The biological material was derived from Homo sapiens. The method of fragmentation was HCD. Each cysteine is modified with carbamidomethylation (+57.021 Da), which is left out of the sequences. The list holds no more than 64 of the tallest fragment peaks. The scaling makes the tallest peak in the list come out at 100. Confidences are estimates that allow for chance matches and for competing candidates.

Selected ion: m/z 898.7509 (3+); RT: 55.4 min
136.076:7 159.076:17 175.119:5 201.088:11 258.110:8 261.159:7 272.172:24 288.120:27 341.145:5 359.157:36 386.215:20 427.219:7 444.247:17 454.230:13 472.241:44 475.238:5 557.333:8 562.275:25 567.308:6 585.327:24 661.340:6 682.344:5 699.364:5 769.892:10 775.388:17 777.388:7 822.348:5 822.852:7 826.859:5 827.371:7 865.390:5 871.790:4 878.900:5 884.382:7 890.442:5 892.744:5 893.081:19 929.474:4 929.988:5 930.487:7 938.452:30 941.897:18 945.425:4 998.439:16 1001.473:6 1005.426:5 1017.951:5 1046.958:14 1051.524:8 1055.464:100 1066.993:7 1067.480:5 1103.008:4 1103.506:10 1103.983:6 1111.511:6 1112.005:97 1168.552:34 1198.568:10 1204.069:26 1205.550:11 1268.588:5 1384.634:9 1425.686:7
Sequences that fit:
1. TGEALINLDDMHSDMIYNVSWNR | secure
Formula: C115H176N32O39S2
Theoretical neutral mass: 2693.2214 Da
Mass error: +3.5 ppm
Cleavages seen: 17 of 22
Source protein: Coronin-1C (CORO1C, Q9ULV4)
Position in protein: 162-184
Organism: Homo sapiens
Residues whose order the peaks leave open: T1-G2, M11-H12, S13-M15, W21-N22
Labelled peaks: 136.076 [imm(Y)], 159.076 [b2], 175.119 [y1], 201.088 [internal-EA], 258.110 [internal-GEA], 288.120 [b3], 341.145 [b4-18], 359.157 [b4], 444.247 [a5], 454.230 [b5-18], 472.241 [b5], 475.238 [y3], 557.333 [a6], 562.275 [y4], 567.308 [b6-18], 585.327 [b6], 661.340 [y5], 682.344 [b7-17], 699.364 [b7], 775.388 [y6], 822.348 [b15^2+], 822.852 [b15^2+ iso1], 826.859 [y13^2+], 878.900 [b16^2+], 884.382 [y14^2+], 892.744 [precursor-18^3+], 893.081 [precursor-17^3+], 938.452 [y7], 941.897 [y15^2+], 998.439 [y16^2+], 1046.958 [y17-17^2+], 1051.524 [y8], 1055.464 [y17^2+], 1066.993 [b19^2+], 1103.008 [y18-18^2+], 1103.506 [y18-17^2+], 1112.005 [y18^2+], 1168.552 [y19^2+], 1204.069 [y20^2+], 1268.588 [y21^2+], 1384.634 [y11]